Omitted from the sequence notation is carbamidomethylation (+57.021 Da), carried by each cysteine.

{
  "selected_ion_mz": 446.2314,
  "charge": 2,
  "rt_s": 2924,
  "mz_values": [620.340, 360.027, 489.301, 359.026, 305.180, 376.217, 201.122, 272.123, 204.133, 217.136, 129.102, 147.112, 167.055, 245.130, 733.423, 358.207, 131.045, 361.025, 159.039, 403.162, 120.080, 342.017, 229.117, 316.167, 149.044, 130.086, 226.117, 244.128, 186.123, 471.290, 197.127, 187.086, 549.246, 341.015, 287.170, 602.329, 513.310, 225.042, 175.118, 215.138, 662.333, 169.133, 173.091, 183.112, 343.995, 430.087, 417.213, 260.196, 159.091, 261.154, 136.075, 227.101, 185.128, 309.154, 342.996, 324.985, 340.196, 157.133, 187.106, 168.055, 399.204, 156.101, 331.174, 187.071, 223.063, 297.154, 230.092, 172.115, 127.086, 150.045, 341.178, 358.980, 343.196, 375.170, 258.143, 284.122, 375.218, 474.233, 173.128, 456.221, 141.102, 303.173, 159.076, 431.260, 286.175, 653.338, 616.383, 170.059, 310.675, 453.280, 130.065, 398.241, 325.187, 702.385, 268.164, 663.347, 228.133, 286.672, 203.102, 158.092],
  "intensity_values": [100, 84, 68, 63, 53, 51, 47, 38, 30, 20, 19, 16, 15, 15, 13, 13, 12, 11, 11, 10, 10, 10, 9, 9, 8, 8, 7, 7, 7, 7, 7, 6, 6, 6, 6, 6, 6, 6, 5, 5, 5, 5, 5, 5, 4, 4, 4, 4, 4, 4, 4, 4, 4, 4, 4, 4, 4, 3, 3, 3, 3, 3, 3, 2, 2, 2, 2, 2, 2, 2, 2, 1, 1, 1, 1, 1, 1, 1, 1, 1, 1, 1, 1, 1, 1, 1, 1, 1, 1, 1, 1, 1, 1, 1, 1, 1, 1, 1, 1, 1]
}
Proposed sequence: (+43.01)-DIMLATGK, probability 0.99
PTMs: carbamylation on the N-terminus; Error: -5.5 ppm; Intensity explained: 56%; Cleavages seen: 7 of 7; Species: Homo sapiens; Measured neutral mass: 890.448 Da; Order taken from the database: none
Fragment ions:
mz,ion
129.10,y1-H2O
130.09,y1-NH3
131.05,a1
147.11,y1
157.13,int. LA-CO
159.04,b1
159.08,int. TG
173.09,int. AT
185.13,int. LA
186.12,y2-H2O
187.11,y2-NH3
204.13,y2
217.14,int. IM-CO
244.13,a2
245.13,int. IM
268.16,int. LAT-H2O
272.12,b2
286.18,int. LAT
287.17,y3-H2O
305.18,y3
310.68,y6²⁺
316.17,int. MLA
343.20,int. LATG
358.21,y4-H2O
375.17,a3
376.22,y4
403.16,b3
417.21,int. MLAT
471.29,y5-H2O
489.30,y5
602.33,y6-H2O
620.34,y6
733.42,y7

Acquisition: The sample was sourced from Homo sapiens. The sample: run type: fraction series; strain: HEK293; material: cells; dose: 1 mg peptide; fraction: 01. Digestion of the proteins employed trypsin. The spectra were recorded with HCD fragmentation.